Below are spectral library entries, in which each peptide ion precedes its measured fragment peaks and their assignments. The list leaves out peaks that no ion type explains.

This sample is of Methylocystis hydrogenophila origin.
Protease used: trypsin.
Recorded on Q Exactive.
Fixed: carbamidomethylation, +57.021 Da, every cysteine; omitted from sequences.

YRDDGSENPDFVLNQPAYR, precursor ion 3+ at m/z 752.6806
861.457 (999) "y7"
748.373 (853) "y6"
937.363 (784) "b8"
506.272 (767) "y4"
1149.444 (555) "b10"
213.087 (396) "int PD"
960.526 (352) "y8"
823.321 (320) "b7"
1296.512 (292) "b11"
634.331 (266) "y5"
1107.594 (233) "y9"
575.226 (198) "b10++"
648.760 (181) "b11++"
1395.586 (170) "b12"
360.155 (156) "int PDF"
175.119 (139) "y1"
566.714 (130) "b10-NH3++"
844.433 (116) "y7-NH3"
731.346 (103) "y6-NH3"
920.338 (103) "b8-NH3"
550.225 (93) "b4"
909.367 (85) "a8"
1222.624 (79) "y10"
327.129 (79) "int NPD"
489.245 (78) "y4-NH3"
P(correct): 99%

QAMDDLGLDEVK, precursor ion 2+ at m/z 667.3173
658.314 (999) "prec-H2O++"
660.356 (938) "y6"
104.053 (508) "Imm-M"
1134.535 (495) "y10"
1003.493 (495) "y9"
172.108 (466) "a2"
773.443 (447) "y7"
147.113 (437) "y1"
888.467 (393) "y8"
314.116 (373) "b3-NH3"
200.103 (366) "b2"
246.181 (344) "y2"
182.093 (311) "b2-H2O"
362.101 (297) "int MDD"
129.102 (279) "y1-H2O"
544.173 (248) "b5-NH3"
490.251 (211) "y4"
543.186 (206) "b5-H2O"
101.072 (193) "a1"
130.086 (191) "y1-NH3"
1070.442 (183) "b10-H2O"
941.399 (170) "b9-H2O"
1205.562 (139) "y11"
603.339 (130) "y5"
428.159 (128) "b4-H2O"
375.224 (123) "y3"
245.077 (117) "int DE"
183.076 (117) "b2-NH3"
331.143 (117) "b3"
415.179 (112) "int GLDE"
286.141 (111) "int DLG"
P(correct): 99%

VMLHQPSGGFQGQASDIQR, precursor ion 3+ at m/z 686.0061
874.438 (999) "y8"
689.358 (724) "y6"
618.321 (596) "y5"
609.318 (407) "b5"
185.092 (332) "int PS"
907.445 (323) "b9"
175.119 (226) "y1"
416.263 (225) "y3"
1054.517 (192) "b10"
817.417 (182) "y7"
531.290 (166) "y4"
985.473 (165) "y9-NH3"
1002.497 (151) "y9"
203.122 (151) "a2"
857.409 (121) "y8-NH3"
481.262 (106) "b4"
303.178 (105) "y2"
186.087 (101) "int QG"
266.125 (99) "int HQ"
620.301 (96) "b12++"
492.745 (95) "y9-H2O++"
231.116 (88) "b2"
574.266 (79) "int PSGGFQ"
P(correct): 99%